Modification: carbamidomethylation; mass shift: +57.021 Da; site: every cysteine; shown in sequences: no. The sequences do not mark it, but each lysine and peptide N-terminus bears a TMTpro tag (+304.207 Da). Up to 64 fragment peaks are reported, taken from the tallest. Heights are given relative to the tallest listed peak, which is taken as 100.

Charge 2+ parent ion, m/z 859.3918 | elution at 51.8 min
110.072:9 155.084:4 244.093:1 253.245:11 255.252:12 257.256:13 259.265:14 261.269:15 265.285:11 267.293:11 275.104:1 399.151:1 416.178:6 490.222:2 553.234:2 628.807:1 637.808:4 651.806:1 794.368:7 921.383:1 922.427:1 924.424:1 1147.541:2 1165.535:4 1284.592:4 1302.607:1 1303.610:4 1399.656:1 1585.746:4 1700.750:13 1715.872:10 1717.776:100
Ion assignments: 416.178 y4; 553.234 y5; 924.424 y9; 794.368 b4; 922.427 b5; 1165.535 b8; 1302.607 b9; 651.806 b9^2; 1399.656 b10; 1585.746 b12; 244.093 y2-H2O; 399.151 y4-NH3; 1147.541 b8-H2O; 1284.592 b9-H2O; 1717.776 prec; 110.072 immonium H
Candidate sequences:
1. DCVDQGVSHPGEN: very strong, 99%
Molecular formula: C63[13C]7H109N19[15N]2O27S | Calculated mass: 1716.7698 Da | Matched intensity: 53% | Bond coverage: 6 of 12 | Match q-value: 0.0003 | Observed mass: 1716.769 Da | Cleavage: one end was not made by the enzyme

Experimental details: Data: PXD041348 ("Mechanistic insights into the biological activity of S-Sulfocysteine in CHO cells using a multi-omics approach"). Taxonomy: Cricetulus griseus. The sample: run type: fraction series; strain: CHO-K1 GS; material: cells; extract: tryptic peptides, high pH reversed-phase fraction; fraction: fraction 1. Proteins were cut into peptides with trypsin. The instrument was timsTOF Pro.